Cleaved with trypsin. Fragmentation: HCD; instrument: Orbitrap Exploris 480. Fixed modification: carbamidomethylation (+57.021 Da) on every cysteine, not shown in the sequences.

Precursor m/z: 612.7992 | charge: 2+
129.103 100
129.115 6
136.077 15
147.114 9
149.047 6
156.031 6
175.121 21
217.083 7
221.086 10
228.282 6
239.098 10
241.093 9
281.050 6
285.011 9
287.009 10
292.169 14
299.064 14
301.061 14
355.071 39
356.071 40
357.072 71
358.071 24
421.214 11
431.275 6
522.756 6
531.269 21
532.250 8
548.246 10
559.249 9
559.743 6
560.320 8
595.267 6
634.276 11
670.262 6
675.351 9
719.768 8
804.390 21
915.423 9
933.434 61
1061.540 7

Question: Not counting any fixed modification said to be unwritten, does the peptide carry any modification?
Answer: None.

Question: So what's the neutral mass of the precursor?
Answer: Multiplying (m/z − 1.00728) by 2 gives a neutral mass of 1223.584 Da.

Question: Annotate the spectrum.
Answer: 175.121 -> y1; 431.275 -> y3; 560.320 -> y4; 675.351 -> y5; 804.390 -> y6; 933.434 -> y7; 1061.540 -> y8; 531.269 -> y8++; 292.169 -> b2; 421.214 -> b3; 915.423 -> y7-H2O; 522.756 -> y8-NH3++; 532.250 -> b4-H2O; 129.115 -> immonium R; 136.077 -> immonium Y

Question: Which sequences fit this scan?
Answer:
- YKEEDEKQR (99%)

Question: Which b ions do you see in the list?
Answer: b2 and b3.

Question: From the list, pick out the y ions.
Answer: y1, y3, y4, y5, y6, y7 and y8.